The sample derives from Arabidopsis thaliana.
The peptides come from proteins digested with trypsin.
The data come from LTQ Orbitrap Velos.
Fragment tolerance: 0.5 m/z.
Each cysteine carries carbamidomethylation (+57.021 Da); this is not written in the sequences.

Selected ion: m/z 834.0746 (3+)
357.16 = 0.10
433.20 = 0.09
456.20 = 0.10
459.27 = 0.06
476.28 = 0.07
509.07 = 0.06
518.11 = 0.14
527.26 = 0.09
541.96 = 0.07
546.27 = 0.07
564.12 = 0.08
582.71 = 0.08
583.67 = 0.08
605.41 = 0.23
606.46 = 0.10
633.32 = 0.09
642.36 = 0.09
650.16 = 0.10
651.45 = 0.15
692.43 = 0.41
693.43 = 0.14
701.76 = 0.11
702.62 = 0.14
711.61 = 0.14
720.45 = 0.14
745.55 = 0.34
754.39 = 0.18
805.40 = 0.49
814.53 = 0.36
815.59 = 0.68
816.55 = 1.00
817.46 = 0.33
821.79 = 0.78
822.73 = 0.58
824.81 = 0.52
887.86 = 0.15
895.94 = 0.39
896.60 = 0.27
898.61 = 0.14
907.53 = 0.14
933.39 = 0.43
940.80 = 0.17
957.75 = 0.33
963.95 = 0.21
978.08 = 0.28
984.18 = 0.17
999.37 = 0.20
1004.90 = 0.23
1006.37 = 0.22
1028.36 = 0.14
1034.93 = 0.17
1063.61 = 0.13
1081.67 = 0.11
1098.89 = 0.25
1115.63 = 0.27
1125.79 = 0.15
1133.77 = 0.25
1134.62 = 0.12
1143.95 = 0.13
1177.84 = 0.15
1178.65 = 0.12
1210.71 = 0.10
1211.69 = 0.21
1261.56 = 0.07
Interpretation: [Delta:H(2)C(2)]-M[Oxidation]SGDLSSNVTVSVTSSTISSNVASK
Reliability: 40%
Other candidates: none of these, probability 60%
Assigned peaks: 805.40 -> y8, 933.39 -> b9, 692.43 -> y7, 895.94 -> b18-H2O++, 745.55 -> b15-H2O++, 978.08 -> y20++, 1115.63 -> b11-H2O, 1098.89 -> b22++, 605.41 -> y6, 754.39 -> b15++, 1034.93 -> y21++, 651.45 -> b13-H2O++, 1177.84 -> b24++, 693.43 -> y7 M+1, 720.45 -> b7, 1063.61 -> y11-NH3, 606.46 -> y6 M+1, 633.32 -> b6, 433.20 -> b4, 546.27 -> b5